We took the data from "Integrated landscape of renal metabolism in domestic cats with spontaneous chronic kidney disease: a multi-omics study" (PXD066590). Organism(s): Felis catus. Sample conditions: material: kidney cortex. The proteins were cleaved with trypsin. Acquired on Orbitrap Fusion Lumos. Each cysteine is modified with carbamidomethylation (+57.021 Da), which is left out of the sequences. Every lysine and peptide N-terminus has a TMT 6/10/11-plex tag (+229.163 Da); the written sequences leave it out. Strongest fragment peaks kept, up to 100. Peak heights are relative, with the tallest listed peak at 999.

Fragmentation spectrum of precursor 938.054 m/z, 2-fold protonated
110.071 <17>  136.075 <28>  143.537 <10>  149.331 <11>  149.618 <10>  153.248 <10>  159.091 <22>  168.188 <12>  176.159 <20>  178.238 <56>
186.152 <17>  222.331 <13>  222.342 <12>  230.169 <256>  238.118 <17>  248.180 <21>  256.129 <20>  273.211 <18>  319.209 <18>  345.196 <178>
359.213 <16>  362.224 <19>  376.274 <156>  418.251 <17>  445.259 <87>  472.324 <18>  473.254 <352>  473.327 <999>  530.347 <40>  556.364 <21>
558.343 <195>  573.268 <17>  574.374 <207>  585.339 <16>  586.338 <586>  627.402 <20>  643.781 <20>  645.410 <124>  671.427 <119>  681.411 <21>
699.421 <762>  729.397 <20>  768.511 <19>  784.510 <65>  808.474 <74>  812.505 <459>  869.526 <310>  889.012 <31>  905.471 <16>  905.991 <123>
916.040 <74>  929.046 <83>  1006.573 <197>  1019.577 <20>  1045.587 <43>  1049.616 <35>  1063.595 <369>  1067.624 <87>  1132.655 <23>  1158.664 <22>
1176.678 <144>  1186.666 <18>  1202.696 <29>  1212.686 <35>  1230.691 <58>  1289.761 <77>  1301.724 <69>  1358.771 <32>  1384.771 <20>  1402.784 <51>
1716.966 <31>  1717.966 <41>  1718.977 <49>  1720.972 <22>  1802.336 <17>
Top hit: DQLLLGPTYATPK 99%
Molecular formula: C81[13C]8H145N17[15N]2O24 | Share of listed intensity explained: 87% | Backbone bonds with an ion: 11 of 12 | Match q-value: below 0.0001 | Source protein: Trifunctional enzyme subunit beta, mitochondrial (HADHB, A0ABI7XL76) | Protein's organism: Felis catus | Precursor neutral mass: 1874.093 Da | Residues the ladder does not order: P7-T8
Marked peaks:
136.075,imm Y
230.169,intact tag
238.118,internal GPT-18
256.129,internal GPT
345.196,b1
376.274,y1
445.259,a2
473.254,b2
473.327,y2
556.364,y3-18
558.343,a3
574.374,y3
586.338,b3
627.402,y4-18
645.410,y4
671.427,a4
681.411,b4-18
699.421,b4
784.510,a5
808.474,y5
812.505,b5
869.526,b6
929.046,p-18^2
1006.573,y7
1045.587,y8-18
1049.616,b8-18
1063.595,y8
1067.624,b8
1158.664,y9-18
1176.678,y9
1202.696,a9
1212.686,b9-18
1230.691,b9
1289.761,y10
1301.724,b10
1384.771,b11-18
1402.784,b11